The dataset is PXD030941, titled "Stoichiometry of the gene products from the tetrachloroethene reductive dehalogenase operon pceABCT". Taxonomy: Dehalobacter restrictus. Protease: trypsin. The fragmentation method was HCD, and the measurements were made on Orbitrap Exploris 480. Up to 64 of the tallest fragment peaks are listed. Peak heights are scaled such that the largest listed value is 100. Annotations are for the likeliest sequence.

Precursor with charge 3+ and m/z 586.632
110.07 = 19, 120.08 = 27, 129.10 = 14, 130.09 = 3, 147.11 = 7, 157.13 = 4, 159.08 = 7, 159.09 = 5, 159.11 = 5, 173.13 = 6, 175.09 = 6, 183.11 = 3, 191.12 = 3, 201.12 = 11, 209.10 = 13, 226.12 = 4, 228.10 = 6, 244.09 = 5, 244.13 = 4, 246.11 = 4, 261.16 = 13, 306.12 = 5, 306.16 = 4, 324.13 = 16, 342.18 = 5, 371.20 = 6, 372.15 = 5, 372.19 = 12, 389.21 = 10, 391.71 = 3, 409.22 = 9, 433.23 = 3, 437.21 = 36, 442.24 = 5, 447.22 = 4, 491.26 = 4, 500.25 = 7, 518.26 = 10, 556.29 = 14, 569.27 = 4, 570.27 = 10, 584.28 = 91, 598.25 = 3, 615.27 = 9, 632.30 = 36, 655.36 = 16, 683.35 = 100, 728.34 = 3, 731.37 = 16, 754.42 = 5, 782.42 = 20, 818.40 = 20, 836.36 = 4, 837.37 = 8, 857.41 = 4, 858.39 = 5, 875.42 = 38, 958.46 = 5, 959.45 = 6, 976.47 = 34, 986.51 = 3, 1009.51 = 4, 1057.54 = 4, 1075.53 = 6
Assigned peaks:
* 147.11 = y1
* 261.16 = y2
* 389.21 = y3
* 518.26 = y4
* 632.30 = y5
* 731.37 = y6
* 818.40 = y7
* 875.42 = y8
* 976.47 = y9
* 1075.53 = y10
* 209.10 = b2
* 324.13 = b3
* 437.21 = b4
* 584.28 = b5
* 683.35 = b6
* 342.18 = b6²⁺
* 782.42 = b7
* 391.71 = b7²⁺
* 442.24 = b8²⁺
* 129.10 = y1-H2O
* 130.09 = y1-NH3
* 244.13 = y2-NH3
* 371.20 = y3-H2O
* 372.19 = y3-NH3
* 500.25 = y4-H2O
* 615.27 = y5-NH3
* 857.41 = y8-H2O
* 858.39 = y8-NH3
* 958.46 = y9-H2O
* 306.12 = b3-H2O
* 433.23 = b8-H2O²⁺
* 1009.51 = b10-H2O
* 409.22 = a4
* 556.29 = a5
* 655.36 = a6
* 754.42 = a7
* 159.08 = int TG
* 173.13 = int VT-CO
* 183.11 = int VT-H2O
* 201.12 = int VT
* 228.10 = int TGS-H2O
* 244.09 = int NE
* 246.11 = int TGS
* 372.15 = int NEQ
* 447.22 = int ADIF
* 110.07 = imm(H)
* 120.08 = imm(F)
Best candidate: HADIFVVTGSVNEQNK [confident, 99%]
Elemental formula: C76H120N22O26
Bonds covered: 14 of 15
From protein: NADH-quinone oxidoreductase subunit NuoB (nuoB, A0A857DID2)
Protein positions: 48-63
Protein's organism: Dehalobacter restrictus
Order not shown by the fragments: H1-A2